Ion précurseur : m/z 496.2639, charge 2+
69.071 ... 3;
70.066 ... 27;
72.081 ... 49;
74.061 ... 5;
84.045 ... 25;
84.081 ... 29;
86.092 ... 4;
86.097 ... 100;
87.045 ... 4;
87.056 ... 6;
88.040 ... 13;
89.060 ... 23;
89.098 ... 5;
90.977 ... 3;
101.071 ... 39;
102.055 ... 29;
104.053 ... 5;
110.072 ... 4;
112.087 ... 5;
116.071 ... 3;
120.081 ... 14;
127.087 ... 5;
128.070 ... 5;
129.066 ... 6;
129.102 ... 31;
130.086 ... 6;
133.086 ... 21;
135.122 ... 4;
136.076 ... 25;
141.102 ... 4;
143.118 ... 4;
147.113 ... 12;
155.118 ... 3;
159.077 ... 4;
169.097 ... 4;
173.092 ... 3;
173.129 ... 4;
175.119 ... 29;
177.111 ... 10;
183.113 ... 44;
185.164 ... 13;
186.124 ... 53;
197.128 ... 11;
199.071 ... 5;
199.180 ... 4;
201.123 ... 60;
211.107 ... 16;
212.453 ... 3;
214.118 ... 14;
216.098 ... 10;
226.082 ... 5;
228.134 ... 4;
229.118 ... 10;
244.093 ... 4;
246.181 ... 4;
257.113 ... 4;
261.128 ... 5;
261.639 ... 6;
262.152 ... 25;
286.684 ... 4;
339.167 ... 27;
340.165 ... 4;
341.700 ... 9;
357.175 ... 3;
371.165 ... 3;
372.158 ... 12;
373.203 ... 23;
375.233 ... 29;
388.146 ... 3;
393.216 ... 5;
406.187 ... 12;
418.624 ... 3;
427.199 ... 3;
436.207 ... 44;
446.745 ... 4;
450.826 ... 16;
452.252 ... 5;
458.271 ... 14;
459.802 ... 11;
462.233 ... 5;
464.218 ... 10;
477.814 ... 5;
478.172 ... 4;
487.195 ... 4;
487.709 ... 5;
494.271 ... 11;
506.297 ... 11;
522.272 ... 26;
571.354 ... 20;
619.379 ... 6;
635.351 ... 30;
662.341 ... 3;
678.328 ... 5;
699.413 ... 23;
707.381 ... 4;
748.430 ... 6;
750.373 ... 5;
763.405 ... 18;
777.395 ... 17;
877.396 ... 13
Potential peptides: {"EVQLM[Oxidation]LSR": "confident, 99%"}
Chemical formula: C41H74N12O14S
Monoisotopic mass: 990.5168 Da
Precursor error: -3.6 ppm
Matched intensity: 46%
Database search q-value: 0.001
From protein: Membrane-associated phosphatidylinositol transfer protein 2 (Pitpnm2, Q6ZPQ6)
Protein's organism: Mus musculus
Neutral mass: 990.513 Da
Residues the ladder does not order: E1-V2
Labelled peaks: y1 at 175.119, y2 at 262.152, y3 at 375.233, y4 at 522.272, y4 2+ at 261.639, y5 at 635.351, y6 at 763.405, b2 at 229.118, b3 at 357.175, y4-CH4SO at 458.271, y5-CH4SO at 571.354, y6-CH4SO at 699.413, y6-H2O 2+ at 373.203, b2-H2O at 211.107, b3-H2O at 339.167, b4-H2O at 452.252, a1 at 102.055, a2 at 201.123, immonium V at 72.081, immonium E-H2O at 84.045, immonium L/I at 86.097, immonium Q at 101.071, immonium M at 104.053, immonium R-NH3 at 112.087

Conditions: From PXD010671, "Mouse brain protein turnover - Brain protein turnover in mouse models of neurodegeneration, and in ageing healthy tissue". The sample was obtained from Mus musculus. Sample details: medium: heavy lysine (13C6-lysine) diet. Protease: trypsin. Acquired on Q Exactive with HCD.